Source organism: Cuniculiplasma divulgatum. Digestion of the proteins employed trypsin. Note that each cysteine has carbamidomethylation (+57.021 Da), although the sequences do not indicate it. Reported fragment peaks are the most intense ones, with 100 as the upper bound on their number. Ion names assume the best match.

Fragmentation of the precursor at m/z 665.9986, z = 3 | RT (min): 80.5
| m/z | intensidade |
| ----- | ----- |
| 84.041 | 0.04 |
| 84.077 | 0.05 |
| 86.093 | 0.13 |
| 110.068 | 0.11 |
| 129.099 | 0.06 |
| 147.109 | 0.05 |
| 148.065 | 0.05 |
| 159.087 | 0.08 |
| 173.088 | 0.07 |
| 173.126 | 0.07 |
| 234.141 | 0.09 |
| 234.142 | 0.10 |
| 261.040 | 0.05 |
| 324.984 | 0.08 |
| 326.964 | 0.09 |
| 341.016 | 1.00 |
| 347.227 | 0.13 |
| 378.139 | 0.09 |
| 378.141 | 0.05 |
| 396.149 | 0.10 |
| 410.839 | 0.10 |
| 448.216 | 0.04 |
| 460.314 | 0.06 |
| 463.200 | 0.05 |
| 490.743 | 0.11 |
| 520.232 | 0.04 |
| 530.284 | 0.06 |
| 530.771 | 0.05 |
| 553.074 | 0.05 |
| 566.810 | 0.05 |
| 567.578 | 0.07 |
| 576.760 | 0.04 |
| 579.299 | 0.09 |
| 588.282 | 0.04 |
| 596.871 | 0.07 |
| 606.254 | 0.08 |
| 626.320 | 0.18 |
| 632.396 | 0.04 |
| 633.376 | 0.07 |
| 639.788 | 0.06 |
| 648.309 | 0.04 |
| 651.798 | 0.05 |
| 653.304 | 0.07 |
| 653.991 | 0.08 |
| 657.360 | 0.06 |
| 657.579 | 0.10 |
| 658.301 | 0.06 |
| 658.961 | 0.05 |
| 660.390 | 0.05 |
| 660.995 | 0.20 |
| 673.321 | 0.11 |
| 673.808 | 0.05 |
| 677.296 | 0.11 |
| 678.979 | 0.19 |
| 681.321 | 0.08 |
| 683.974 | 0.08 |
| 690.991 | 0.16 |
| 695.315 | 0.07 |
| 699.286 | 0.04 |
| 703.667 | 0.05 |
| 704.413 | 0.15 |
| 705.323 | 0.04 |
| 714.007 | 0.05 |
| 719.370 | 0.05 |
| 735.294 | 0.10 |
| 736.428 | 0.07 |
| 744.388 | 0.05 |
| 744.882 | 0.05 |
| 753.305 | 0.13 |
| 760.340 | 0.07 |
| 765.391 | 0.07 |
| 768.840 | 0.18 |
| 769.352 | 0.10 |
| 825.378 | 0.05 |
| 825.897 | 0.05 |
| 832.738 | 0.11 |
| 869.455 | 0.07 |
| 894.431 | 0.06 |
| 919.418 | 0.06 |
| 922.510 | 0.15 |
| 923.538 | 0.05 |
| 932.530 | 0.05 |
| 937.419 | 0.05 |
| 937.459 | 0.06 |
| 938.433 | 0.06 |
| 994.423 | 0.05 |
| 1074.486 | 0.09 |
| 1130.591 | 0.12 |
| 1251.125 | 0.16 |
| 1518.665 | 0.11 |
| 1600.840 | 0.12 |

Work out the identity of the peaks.
* 234.14 = y2
* 347.23 = y3
* 378.14 = b3-H2O
* 396.15 = b3
* 460.31 = y4
* 463.20 = internal WFE
* 530.28 = y8++
* 606.25 = b5-H2O
* 695.32 = b11-H2O++
* 735.29 = b6-H2O
* 736.43 = y6
* 744.39 = y12++
* 753.31 = b6
* 768.84 = b12++
* 825.38 = b13++
* 869.46 = y14++
* 919.42 = b8-H2O
* 922.51 = y7
* 937.42 = b8
* 1074.49 = b9
* 1130.59 = y9
* 1518.67 = b12-H2O
* 1600.84 = y13

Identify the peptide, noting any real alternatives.
EEHLDEIAHWFEILSK (confidence 99%)

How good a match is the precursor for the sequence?
Expected m/z 665.9985; deviation +0.1 ppm.

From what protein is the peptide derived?
Rubrerythrin (CPM_0888, A0A1N5UCG9), residues 106 to 121.

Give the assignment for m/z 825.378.
For m/z 825.378, the assignment is b13++: the first 13 residues (EEHLDEIAHWFEI), charge 2+.